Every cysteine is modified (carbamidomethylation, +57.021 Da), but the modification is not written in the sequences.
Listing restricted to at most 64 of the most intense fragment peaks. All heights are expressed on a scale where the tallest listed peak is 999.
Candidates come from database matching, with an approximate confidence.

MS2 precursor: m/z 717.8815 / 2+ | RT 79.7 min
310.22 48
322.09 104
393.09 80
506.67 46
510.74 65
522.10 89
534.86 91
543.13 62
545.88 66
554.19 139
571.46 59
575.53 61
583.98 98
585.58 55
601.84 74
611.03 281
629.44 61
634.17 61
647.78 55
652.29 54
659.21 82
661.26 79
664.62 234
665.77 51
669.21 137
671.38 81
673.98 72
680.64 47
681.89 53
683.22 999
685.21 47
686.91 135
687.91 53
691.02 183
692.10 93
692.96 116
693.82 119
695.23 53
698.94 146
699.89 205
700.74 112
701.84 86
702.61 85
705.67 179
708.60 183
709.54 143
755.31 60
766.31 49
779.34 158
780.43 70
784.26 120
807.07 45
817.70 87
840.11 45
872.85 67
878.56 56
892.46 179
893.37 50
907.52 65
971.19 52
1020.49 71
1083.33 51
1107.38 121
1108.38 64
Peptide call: LTLSQLQEEAFR
Posterior probability: 0.99
Molecular formula: C63H103N17O21 | Error: -2.1 ppm | Explained intensity: 30% | Cleavages seen: 10 of 11 | Neutral mass: 1433.748 Da | Order not fixed by the main ion series: F11-R12
Fragment assignments:
310.22 48 b3-H2O
322.09 104 y2
393.09 80 y3
506.67 46 unassigned
510.74 65 y8^2
522.10 89 y4
534.86 91 unassigned
543.13 62 b5
545.88 66 unassigned
554.19 139 y9^2
571.46 59 unassigned
575.53 61 unassigned
583.98 98 unassigned
585.58 55 unassigned
601.84 74 unassigned
611.03 281 y10^2
629.44 61 unassigned
634.17 61 y5-NH3
647.78 55 unassigned
652.29 54 unassigned
659.21 82 unassigned
661.26 79 y11^2
664.62 234 unassigned
665.77 51 unassigned
669.21 137 unassigned
671.38 81 unassigned
673.98 72 unassigned
680.64 47 unassigned
681.89 53 unassigned
683.22 999 unassigned
685.21 47 unassigned
686.91 135 unassigned
687.91 53 unassigned
691.02 183 unassigned
692.10 93 unassigned
692.96 116 unassigned
693.82 119 unassigned
695.23 53 unassigned
698.94 146 unassigned
699.89 205 unassigned
700.74 112 unassigned
701.84 86 unassigned
702.61 85 unassigned
705.67 179 unassigned
708.60 183 p-H2O^2
709.54 143 unassigned
755.31 60 unassigned
766.31 49 b7-H2O
779.34 158 y6
780.43 70 y6 iso1
784.26 120 b7
807.07 45 unassigned
817.70 87 unassigned
840.11 45 unassigned
872.85 67 unassigned
878.56 56 unassigned
892.46 179 y7
893.37 50 y7 iso1
907.52 65 unassigned
971.19 52 unassigned
1020.49 71 y8
1083.33 51 unassigned
1107.38 121 y9
1108.38 64 y9 iso1

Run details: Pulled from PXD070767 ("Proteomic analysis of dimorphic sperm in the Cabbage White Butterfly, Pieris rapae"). The sample comes from Pieris rapae rapae. Sperm from ejaculatory duct separated by panning in PBS with protease inhibitor, pelleted; tryptic peptides on 50 cm PepMap C18, 240 min gradient, Orbitrap Fusion Lumos DDA positive mode, CID MS2; label-free quantification in Proteome Discoverer 2.4. Peptides were generated by digestion with trypsin. For these measurements the instrument was Orbitrap Fusion Lumos and fragmentation was done by CID. Fragment masses are of low resolution, good to about 0.5 m/z.